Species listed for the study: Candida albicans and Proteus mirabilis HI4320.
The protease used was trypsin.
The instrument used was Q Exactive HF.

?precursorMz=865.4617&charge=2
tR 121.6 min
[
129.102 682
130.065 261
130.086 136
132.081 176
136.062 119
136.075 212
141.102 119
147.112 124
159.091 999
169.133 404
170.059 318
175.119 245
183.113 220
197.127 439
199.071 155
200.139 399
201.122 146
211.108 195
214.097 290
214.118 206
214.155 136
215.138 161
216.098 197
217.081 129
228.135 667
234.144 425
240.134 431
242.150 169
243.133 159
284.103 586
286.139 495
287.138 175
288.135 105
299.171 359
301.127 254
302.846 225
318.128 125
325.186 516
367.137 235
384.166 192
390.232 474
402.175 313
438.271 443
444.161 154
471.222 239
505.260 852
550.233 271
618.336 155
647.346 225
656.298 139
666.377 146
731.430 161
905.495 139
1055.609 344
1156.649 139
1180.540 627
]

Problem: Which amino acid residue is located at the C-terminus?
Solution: K, lysine.

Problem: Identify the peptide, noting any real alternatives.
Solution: WNTATTPVQLIN[Deamidated]GVSK
Confidence in the match: almost certain

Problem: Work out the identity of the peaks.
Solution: 147.112 y1 | 234.144 y2 | 390.232 y4 | 505.260 y5 | 618.336 y6 | 731.430 y7 | 1055.609 y10 | 1156.649 y11 | 301.127 b2 | 402.175 b3 | 129.102 y1-H2O | 130.086 y1-NH3 | 284.103 b2-NH3 | 384.166 b3-H2O | 286.139 int. IN[Deamidated]G | 325.186 int. PVQ | 438.271 int. PVQL | 666.377 int. PVQLIN[Deamidated] | 159.091 imm W

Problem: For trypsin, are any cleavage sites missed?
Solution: Missed cleavages: none.

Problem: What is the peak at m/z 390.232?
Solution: The ion at m/z 390.232 is y4, corresponding to the last 4 residues (GVSK), charge 1+.

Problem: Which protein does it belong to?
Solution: Major fimbrial subunit (pmfA, Q04681, Proteus mirabilis), residues 137 to 152.

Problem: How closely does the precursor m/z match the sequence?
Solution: theoretical_mz=865.4596; error=+2.4 ppm.